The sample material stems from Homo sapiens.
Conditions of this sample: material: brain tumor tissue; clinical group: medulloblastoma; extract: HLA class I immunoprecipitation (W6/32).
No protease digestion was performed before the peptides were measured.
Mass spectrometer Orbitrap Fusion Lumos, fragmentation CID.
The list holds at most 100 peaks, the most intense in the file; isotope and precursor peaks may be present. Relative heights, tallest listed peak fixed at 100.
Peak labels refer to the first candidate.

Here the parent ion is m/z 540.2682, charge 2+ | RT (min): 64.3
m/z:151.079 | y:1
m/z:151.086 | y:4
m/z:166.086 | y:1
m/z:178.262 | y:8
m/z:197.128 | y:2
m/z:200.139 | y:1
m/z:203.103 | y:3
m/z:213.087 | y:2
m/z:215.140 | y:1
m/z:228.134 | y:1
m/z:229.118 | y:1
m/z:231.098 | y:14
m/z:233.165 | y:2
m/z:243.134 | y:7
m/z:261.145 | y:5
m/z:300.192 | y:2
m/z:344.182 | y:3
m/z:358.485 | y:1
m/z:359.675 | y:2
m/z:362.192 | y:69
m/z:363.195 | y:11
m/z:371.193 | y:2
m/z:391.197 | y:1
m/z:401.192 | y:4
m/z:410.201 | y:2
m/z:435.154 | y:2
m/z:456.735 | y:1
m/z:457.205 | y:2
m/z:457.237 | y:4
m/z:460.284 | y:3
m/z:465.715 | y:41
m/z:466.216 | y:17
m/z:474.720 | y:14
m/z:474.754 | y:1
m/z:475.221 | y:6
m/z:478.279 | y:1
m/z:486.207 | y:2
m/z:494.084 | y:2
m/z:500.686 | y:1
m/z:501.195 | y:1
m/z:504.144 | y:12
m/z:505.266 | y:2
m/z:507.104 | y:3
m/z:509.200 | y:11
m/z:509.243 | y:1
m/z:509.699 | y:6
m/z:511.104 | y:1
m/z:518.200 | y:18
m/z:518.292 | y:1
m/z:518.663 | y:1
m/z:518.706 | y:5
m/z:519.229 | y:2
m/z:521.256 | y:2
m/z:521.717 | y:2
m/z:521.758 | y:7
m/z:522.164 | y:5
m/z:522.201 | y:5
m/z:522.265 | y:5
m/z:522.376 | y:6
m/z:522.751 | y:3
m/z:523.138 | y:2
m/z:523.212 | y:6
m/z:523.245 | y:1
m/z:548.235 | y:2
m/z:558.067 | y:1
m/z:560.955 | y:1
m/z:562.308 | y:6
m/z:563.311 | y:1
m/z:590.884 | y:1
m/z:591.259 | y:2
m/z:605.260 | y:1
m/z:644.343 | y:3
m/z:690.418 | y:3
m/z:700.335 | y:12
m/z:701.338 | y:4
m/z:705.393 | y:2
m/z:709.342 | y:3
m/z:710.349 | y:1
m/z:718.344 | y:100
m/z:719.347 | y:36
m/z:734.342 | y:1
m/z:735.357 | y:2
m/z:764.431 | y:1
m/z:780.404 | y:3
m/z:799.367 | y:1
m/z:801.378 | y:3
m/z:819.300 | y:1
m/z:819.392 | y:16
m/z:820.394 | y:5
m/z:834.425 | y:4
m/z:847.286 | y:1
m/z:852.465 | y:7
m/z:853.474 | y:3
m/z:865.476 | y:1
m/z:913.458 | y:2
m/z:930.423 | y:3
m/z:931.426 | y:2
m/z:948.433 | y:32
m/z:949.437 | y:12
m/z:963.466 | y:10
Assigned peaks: y2 +EL 261.15, y3 +T 362.19, y5 +SI 562.31, y6 +M(ox) 709.34, b3 +QEI 371.19, b5 +M(ox)S 605.26, b6 +I 718.34, b7 +T 819.39, b8 +E 948.43, y2-H2O 243.13, y3-H2O 344.18, b6-H2O 700.34, b7-H2O 801.38, b8-H2O 930.42, internal IT-H2O 197.13, internal TE-CO 203.10, internal TE-H2O 213.09, internal IT 215.14, internal TE 231.10, y3 M+1 363.20, y5 M+1 563.31, b6-H2O M+1 701.34, y6 M+1 710.35, b6 M+1 719.35, b7 M+1 820.39, b8-H2O M+1 931.43, b8 M+1 949.44
Candidates:
1. QEIM(ox)SITEL [99%]
Monoisotopic mass: 1078.5216 Da
Precursor mass error: +0.2 ppm
Intensity explained: 56%
Precursor neutral mass: 1078.522 Da
Another precursor seems to contribute: NLFNKYPAL (2+), giving b2 228.13, y3 300.19, y6 705.39, b6 780.40, y7 852.47